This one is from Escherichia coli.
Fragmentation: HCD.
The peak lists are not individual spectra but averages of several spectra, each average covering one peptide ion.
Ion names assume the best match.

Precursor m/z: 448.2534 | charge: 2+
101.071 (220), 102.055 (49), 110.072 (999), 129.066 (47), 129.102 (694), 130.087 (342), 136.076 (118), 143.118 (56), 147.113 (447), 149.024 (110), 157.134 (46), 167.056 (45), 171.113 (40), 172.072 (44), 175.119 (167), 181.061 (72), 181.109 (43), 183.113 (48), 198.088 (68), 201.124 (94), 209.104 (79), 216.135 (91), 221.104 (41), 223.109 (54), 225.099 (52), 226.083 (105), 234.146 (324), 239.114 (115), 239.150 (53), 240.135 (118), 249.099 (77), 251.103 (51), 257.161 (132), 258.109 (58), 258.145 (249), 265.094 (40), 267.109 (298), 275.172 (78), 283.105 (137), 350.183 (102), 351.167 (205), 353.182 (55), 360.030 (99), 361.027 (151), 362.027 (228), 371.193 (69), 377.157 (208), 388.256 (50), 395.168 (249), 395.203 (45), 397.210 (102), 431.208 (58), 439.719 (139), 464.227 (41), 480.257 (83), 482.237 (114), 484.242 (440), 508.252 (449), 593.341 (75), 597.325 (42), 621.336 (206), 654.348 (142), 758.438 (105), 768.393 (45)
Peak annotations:
- y1, 147.113
- y2, 275.172
- y3, 388.256
- y6, 758.438
- b2, 267.109
- b3, 395.168
- b4, 508.252
- b5, 621.336
- y1-H2O, 129.102
- y1-NH3, 130.087
- y2-H2O, 257.161
- y2-NH3, 258.145
- b2-H2O, 249.099
- b3-H2O, 377.157
- a2, 239.114
- a4, 480.257
- a5, 593.341
- internal EQ, 258.109
- internal EQL-H2O, 353.182
- internal EQL, 371.193
- Q immonium, 101.071
- E immonium, 102.055
- H immonium, 110.072
Putative peptide: HEQLLQK (99%)
Modified residues: none; Elemental formula: C39H66N12O12